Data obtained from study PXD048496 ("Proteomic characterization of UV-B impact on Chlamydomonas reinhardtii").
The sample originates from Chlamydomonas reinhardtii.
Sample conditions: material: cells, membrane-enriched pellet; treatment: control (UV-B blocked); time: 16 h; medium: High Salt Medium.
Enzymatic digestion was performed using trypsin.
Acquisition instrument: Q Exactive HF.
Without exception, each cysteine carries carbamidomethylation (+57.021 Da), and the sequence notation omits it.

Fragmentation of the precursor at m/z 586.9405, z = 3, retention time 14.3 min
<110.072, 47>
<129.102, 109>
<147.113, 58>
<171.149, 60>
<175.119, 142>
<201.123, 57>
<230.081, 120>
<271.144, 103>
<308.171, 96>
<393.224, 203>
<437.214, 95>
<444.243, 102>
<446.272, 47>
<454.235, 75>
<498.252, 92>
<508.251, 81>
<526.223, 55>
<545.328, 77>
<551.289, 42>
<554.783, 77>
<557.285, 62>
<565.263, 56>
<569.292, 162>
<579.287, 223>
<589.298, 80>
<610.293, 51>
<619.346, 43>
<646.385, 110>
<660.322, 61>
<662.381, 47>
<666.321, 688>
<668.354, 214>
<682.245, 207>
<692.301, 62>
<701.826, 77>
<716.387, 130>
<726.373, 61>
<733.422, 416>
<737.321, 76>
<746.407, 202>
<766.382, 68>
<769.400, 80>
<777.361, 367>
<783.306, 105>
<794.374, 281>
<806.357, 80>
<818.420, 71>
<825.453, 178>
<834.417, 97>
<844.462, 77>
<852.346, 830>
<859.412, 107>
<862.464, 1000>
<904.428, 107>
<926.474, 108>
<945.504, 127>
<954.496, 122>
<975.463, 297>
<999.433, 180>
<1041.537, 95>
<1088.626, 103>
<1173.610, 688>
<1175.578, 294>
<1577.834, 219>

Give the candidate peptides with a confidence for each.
{"AVHEQGDDIQSADFAR": "confident"}

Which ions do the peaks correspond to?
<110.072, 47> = imm(H)
<129.102, 109> = unknown
<147.113, 58> = unknown
<171.149, 60> = unknown
<175.119, 142> = y1
<201.123, 57> = unknown
<230.081, 120> = unknown
<271.144, 103> = unknown
<308.171, 96> = b3
<393.224, 203> = y3
<437.214, 95> = b4
<444.243, 102> = unknown
<446.272, 47> = unknown
<454.235, 75> = y8^2+
<498.252, 92> = unknown
<508.251, 81> = y4
<526.223, 55> = unknown
<545.328, 77> = unknown
<551.289, 42> = unknown
<554.783, 77> = unknown
<557.285, 62> = unknown
<565.263, 56> = unknown
<569.292, 162> = unknown
<579.287, 223> = y5
<589.298, 80> = unknown
<610.293, 51> = unknown
<619.346, 43> = unknown
<646.385, 110> = unknown
<660.322, 61> = unknown
<662.381, 47> = unknown
<666.321, 688> = y6
<668.354, 214> = unknown
<682.245, 207> = unknown
<692.301, 62> = unknown
<701.826, 77> = unknown
<716.387, 130> = unknown
<726.373, 61> = unknown
<733.422, 416> = unknown
<737.321, 76> = b7
<746.407, 202> = unknown
<766.382, 68> = unknown
<769.400, 80> = unknown
<777.361, 367> = unknown
<783.306, 105> = unknown
<794.374, 281> = y7
<806.357, 80> = unknown
<818.420, 71> = unknown
<825.453, 178> = unknown
<834.417, 97> = unknown
<844.462, 77> = unknown
<852.346, 830> = b8
<859.412, 107> = unknown
<862.464, 1000> = unknown
<904.428, 107> = unknown
<926.474, 108> = unknown
<945.504, 127> = unknown
<954.496, 122> = unknown
<975.463, 297> = unknown
<999.433, 180> = unknown
<1041.537, 95> = unknown
<1088.626, 103> = unknown
<1173.610, 688> = unknown
<1175.578, 294> = unknown
<1577.834, 219> = unknown

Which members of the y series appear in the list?
y1, y3, y4, y5, y6, y7 and y8.

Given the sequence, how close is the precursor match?
The m/z should be 586.9396 in theory, so the error is +1.6 ppm.

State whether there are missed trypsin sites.
No missed sites.